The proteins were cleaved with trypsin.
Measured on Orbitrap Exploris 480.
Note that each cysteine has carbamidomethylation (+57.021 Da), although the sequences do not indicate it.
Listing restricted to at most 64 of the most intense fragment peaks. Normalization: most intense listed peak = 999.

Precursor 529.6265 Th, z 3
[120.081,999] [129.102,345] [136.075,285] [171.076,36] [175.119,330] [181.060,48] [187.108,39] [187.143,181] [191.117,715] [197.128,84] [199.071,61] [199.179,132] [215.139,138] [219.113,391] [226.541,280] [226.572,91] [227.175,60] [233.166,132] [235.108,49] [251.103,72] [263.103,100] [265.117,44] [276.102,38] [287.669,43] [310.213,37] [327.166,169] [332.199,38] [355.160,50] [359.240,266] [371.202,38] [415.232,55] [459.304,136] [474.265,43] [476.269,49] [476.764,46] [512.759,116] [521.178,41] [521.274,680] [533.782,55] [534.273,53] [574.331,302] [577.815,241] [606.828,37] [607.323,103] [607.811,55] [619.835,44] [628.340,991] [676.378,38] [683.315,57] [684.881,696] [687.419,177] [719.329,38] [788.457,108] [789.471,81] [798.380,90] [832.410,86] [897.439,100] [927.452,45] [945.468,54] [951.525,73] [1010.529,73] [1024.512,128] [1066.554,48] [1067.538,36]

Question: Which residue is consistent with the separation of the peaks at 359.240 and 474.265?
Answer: A gap of 115.025 fits aspartate (D), residue mass 115.027.

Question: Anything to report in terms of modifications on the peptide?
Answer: No, none to report.

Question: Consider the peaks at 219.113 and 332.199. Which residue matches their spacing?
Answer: For a gap of 113.086, the match is leucine or isoleucine (L/I), with residue mass 113.084.

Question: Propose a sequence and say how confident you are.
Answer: AFITLPGRQEDLAR
Posterior probability: 0.99

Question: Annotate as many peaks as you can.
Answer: 120.08 is Imm-F | 175.12 is y1 | 187.14 is int IT-CO | 191.12 is a2 | 197.13 is int IT-H2O | 215.14 is int IT | 219.11 is b2 | 332.20 is b3 | 359.24 is y3 | 415.23 is b4-H2O | 474.27 is y4 | 512.76 is y9-NH3 2+ | 521.27 is y9 2+ | 577.82 is y10 2+ | 628.34 is y11 2+ | 684.88 is y12 2+ | 1024.51 is y9-NH3

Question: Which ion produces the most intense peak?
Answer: The signal at m/z 120.081 is annotated Imm-F: the immonium ion of phenylalanine.

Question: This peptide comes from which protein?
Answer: beta-glucosidase (CBS1_03500, A0ABX5QRK7), residues 481 to 494.